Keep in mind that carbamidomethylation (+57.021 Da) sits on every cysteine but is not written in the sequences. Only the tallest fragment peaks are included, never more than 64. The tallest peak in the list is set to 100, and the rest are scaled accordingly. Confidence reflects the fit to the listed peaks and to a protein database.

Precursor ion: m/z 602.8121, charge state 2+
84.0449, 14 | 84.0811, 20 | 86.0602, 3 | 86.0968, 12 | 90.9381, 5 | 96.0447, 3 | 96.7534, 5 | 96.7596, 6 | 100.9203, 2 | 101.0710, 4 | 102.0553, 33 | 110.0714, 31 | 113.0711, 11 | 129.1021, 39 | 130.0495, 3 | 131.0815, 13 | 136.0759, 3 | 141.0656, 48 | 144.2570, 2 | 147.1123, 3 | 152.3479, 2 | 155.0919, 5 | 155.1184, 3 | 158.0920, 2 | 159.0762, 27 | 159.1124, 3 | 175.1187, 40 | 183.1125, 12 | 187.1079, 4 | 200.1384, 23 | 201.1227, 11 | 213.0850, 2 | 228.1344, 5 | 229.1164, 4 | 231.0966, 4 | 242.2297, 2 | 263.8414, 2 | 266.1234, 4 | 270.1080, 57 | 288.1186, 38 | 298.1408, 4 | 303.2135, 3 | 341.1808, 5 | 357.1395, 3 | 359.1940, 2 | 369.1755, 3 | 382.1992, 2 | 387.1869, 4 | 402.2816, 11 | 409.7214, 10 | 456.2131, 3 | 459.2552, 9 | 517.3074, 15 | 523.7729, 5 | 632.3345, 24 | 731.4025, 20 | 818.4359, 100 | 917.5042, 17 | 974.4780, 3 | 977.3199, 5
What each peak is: 175.1187 y(1) +R, 303.2135 y(2) +K, 402.2816 y(3) +V, 517.3074 y(4) +D, 632.3345 y(5) +D, 731.4025 y(6) +V, 818.4359 y(7) +S, 409.7214 y(7)++, 917.5042 y(8) +V, 459.2552 y(8)++, 523.7729 y(9)++ +E, 159.0762 b(2) +GT, 288.1186 b(3) +E, 387.1869 b(4) +V, 158.0920 y(1)-NH3, 141.0656 b(2)-H2O, 270.1080 b(3)-H2O, 369.1755 b(4)-H2O, 456.2131 b(5)-H2O, 131.0815 a(2), 359.1940 a(4), 159.1124 VS-CO internal, 187.1079 VS internal, 201.1227 EV-CO internal, 213.0850 TE-H2O internal, 229.1164 EV internal, 231.0966 TE internal, 84.0449 imm E-H2O, 84.0811 imm K-NH3, 102.0553 imm E
Best match: GTEVSVDDVKR [0.99]
PTMs: none
Chemical formula: C49H85N15O20
Calculated monoisotopic mass: 1203.6095 Da
Matched intensity: 72%
Bond coverage: 9 of 10
Neutral mass: 1203.610 Da

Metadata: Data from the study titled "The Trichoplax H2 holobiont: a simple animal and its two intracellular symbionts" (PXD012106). The sample material stems from Trichoplax sp. H2. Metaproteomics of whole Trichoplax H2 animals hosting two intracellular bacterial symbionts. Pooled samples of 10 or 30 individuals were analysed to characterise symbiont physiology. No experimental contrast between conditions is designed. Recorded for this sample: material: whole animals. Proteolytic enzyme: trypsin. These are HCD spectra acquired on Q Exactive.